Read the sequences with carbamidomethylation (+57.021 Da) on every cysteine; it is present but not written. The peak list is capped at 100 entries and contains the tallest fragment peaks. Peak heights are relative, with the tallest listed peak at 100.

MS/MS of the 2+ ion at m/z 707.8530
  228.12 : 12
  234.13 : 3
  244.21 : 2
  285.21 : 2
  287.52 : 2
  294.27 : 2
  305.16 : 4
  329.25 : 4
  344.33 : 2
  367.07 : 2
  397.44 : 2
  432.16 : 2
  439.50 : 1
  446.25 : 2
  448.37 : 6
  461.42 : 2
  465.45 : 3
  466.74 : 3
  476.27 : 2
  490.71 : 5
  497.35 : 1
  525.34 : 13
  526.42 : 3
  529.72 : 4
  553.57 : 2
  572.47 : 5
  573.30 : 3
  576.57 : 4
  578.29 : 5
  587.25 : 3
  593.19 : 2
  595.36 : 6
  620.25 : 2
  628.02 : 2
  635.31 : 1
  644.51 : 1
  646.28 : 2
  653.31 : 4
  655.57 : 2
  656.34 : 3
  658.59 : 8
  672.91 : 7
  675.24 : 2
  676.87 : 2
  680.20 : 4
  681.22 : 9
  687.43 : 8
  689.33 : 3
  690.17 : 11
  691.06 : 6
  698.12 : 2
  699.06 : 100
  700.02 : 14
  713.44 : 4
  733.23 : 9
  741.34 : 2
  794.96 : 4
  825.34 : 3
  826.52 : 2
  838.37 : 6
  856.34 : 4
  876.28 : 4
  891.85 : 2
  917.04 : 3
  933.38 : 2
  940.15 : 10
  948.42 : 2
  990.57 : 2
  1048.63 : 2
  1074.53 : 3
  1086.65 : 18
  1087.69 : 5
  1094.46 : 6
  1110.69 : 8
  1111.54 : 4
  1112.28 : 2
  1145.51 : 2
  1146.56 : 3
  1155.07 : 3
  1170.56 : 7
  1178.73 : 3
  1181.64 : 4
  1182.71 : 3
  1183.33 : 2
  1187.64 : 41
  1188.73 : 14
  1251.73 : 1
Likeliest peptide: VQTFNNSVGYASK
Confidence in the match: confident
Calculated monoisotopic mass: 1413.6888 Da
Precursor mass error: +1.8 ppm
Intensity explained: 54%
Backbone bonds with an ion: 6 of 12
Residues whose order the peaks leave open: V1-Q2, F4-N5, N6-V8, G9-Y10, S12-K13
Fragment ions: b2 228.12 | y2 234.13 | y3 305.16 | b3 329.25 | a4 448.37 | y5 525.34 | y5 M+1 526.42 | b5-H2O 572.47 | b6-NH3 687.43 | parent-H2O^2 699.06 | y8 825.34 | y8 M+1 826.52 | y10 1086.65 | y10 M+1 1087.69 | b10 1110.69 | b10 M+1 1111.54 | y11-NH3 1170.56 | b11 1181.64 | b11 M+1 1182.71 | y11 1187.64 | y11 M+1 1188.73

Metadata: The biological source of the sample is Eubacterium limosum. The sample: strain: ATCC 8486; genome: CP019962.1; material: cells; treatment: gamma-butyrobetaine as growth substrate; dose: 50 mM; medium: defined anaerobic low salt medium. Proteins were cut into peptides with trypsin. Instrument of acquisition: Orbitrap Fusion. Fragment tolerance: 0.5 m/z.